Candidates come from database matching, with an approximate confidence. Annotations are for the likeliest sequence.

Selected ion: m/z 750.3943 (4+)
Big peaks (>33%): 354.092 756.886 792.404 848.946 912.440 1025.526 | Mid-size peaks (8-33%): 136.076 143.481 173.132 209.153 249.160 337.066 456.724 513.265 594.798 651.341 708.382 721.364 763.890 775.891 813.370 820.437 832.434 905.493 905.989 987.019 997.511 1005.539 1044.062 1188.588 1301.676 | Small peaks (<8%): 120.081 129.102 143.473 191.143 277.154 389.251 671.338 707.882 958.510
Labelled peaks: nothing assigned
Best hit: unknown
Observed mass: 2997.548 Da

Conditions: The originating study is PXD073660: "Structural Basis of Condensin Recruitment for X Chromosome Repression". The biological source of the sample is Caenorhabditis elegans. Recorded for this sample: treatment: BS3 cross-linking; dose: 0.5 mM BS3; extract: in-gel trypsin digest of cross-linked bands. The protein sample was treated with trypsin for digestion. MS/MS acquired on Orbitrap Ascend.